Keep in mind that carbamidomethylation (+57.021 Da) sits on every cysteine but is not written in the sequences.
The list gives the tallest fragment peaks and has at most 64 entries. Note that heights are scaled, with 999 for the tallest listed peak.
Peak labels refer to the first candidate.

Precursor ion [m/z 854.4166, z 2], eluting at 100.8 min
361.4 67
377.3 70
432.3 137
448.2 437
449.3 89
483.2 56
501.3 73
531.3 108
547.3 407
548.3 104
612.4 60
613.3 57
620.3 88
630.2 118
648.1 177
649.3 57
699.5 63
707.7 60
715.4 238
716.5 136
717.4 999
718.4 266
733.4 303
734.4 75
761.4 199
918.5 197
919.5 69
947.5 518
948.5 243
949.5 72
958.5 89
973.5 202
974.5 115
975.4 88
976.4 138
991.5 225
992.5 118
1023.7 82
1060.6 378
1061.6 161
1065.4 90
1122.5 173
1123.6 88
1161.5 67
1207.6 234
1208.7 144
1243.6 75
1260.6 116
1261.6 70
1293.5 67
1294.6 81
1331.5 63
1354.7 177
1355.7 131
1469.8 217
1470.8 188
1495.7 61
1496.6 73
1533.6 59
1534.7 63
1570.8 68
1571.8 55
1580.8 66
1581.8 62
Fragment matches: {"483.2": "b4-H2O", "501.3": "b4", "620.3": "y6", "630.2": "b5-H2O", "699.5": "y7-H2O", "717.4": "y7", "718.4": "y7 M+1", "733.4": "a6", "761.4": "b6", "947.5": "y9", "948.5": "y9 M+1", "973.5": "b8-H2O", "974.5": "b8-H2O M+1", "991.5": "b8", "992.5": "b8 M+1", "1060.6": "y10", "1061.6": "y10 M+1", "1207.6": "y11", "1208.7": "y11 M+1", "1331.5": "b12-H2O", "1354.7": "y12", "1355.7": "y12 M+1", "1469.8": "y13", "1470.8": "y13 M+1", "1533.6": "b14", "1534.7": "b14 M+1", "1570.8": "y14", "1571.8": "y14 M+1"}
Matches: {"HTDFFLTEPSSSALR": "99%"}
Elemental formula: C76H114N20O25
Theoretical neutral mass: 1706.8264 Da
Error: -4.5 ppm
Cleavages seen: 9 of 14
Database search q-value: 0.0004
From protein: Glutathionylspermidine synthase pre-ATP-grasp-like domain-containing protein (Bd3526, Q6MHL5)
Organism: Bdellovibrio bacteriovorus
Neutral mass: 1706.819 Da
Stretches of unproven order: T7-E8, S10-L14

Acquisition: Sample conditions: organism: Bdellovibrio bacteriovorus; material: cells; extract: sucrose gradient top fraction (soluble cytosolic proteins); method: LTQ Orbitrap Velos, CID, 120 min stepped gradient. Digestion protease: trypsin. Dissociation method: CID. MS2 resolution: low (0.5 m/z tolerance).